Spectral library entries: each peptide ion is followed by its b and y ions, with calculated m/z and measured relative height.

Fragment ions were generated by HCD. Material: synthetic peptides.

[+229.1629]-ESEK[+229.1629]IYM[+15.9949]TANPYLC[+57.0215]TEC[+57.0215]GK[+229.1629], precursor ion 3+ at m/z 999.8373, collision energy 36
```
297.168(2) y3++
359.213(10) b1
376.276(21) y1
433.297(38) y2
446.245(2) b2
466.776(15) b4++
492.228(2) y6++
523.318(22) b5++
548.770(4) y7++
575.287(12) b3
593.328(57) y3
604.850(40) b6++
678.368(16) b7++
678.828(18) y9++
722.370(38) y4
728.892(28) b8++
764.410(24) b9++
821.432(91) b10++
823.418(54) y5
869.958(11) b11++
932.545(16) b4
951.490(13) b12++
983.449(100) y6
1008.032(4) b13++
1045.629(16) b5
1096.533(62) y7
1208.693(16) b6
1259.596(22) y8
1356.649(70) y9
1470.692(12) y10
1541.729(5) y11
1641.856(7) b10
```

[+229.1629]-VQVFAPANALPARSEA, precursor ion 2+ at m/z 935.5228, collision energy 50
```
306.130(2) y3
329.239(84) b1
457.297(100) b2
462.231(4) y4
533.268(1) y5
556.366(38) b3
630.321(7) y6
703.434(26) b4
743.405(3) y7
774.471(19) b5
814.442(1) y8
928.485(1) y9
942.561(1) b7
1096.575(2) y11
```

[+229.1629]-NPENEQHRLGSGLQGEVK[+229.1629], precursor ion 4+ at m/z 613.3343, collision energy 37
```
238.176(3) y2++
344.213(37) b1
376.276(100) y1
412.209(2) b8+++
441.266(1) b2
468.911(2) b10+++
475.344(70) y2
497.922(6) b11+++
516.929(16) b12+++
539.759(2) b7++
554.623(6) b13+++
570.308(14) b3
597.310(9) b14+++
604.387(17) y3
616.317(5) b15+++
617.810(10) b8++
661.408(72) y4
674.352(4) b9++
684.351(10) b4
686.909(1) y11++
702.863(5) b10++
746.379(7) b11++
755.439(4) y12++
774.889(87) b12++
789.467(7) y5
813.394(10) b5
819.468(2) y13++
831.431(47) b13++
895.461(12) b14++
923.971(10) b15++
941.453(7) b6
988.493(6) b16++
1078.511(2) b7
```

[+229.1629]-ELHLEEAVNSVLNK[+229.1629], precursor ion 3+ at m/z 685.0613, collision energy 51
```
305.182(66) b3++
359.213(64) b1
361.724(12) b4++
376.276(18) y1
426.245(21) b5++
472.297(100) b2
490.319(20) y2
490.766(13) b6++
526.285(3) b7++
603.403(13) y3
609.356(74) b3
702.471(2) y4
722.440(7) b4
789.503(1) y5
851.482(4) b5
980.525(3) b6
```

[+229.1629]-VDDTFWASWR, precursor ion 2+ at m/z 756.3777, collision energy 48
```
175.119(97) y1
329.239(26) b1
361.198(18) y2
444.266(39) b2
448.230(8) y3
519.267(11) y4
559.292(100) b3
660.340(61) b4
705.347(7) y5
807.409(38) b5
852.415(6) y6
953.463(23) y7
993.488(8) b6
1068.490(8) y8
```

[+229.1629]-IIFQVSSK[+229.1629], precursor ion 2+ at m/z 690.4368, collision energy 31
```
343.254(97) b1
376.276(20) y1
456.338(78) b2
463.308(19) y2
550.340(69) y3
603.407(39) b3
649.408(49) y4
731.465(49) b4
777.467(44) y5
830.534(38) b5
917.566(16) b6
924.535(95) y6
1004.598(6) b7
1037.619(100) y7
```

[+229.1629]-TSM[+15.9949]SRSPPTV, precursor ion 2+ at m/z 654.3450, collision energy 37
```
118.086(1) y1
219.134(3) y2
316.187(19) y3
331.218(21) b1
404.713(18) b5++
413.239(100) y4
418.250(8) b2
448.229(15) b6++
496.755(2) b7++
500.271(6) y5
545.282(2) b8++
565.285(5) b3
595.805(10) b9++
652.317(4) b4
656.373(17) y6
743.405(10) y7
808.418(2) b5
895.451(6) b6
977.472(4) y9
1089.556(21) b8
```

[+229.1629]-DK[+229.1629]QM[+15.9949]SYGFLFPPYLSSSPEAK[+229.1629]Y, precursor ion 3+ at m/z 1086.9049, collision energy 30
```
345.197(2) b1
418.739(1) y5++
539.339(2) y2
610.376(3) y3
614.326(3) b6++
642.837(4) b7++
716.371(24) b8++
735.888(3) y11++
772.913(49) b9++
784.414(100) y12++
836.472(14) y5
846.447(56) b10++
857.948(4) y13++
894.973(3) b11++
923.504(4) y6
1010.536(6) y7
1025.031(2) b13++
1081.573(2) b14++
1097.568(10) y8
1210.652(4) y9
1373.715(2) y10
1431.734(1) b8
1470.768(8) y11
1544.818(4) b9
1567.821(18) y12
1691.887(10) b10
1714.889(1) y13
```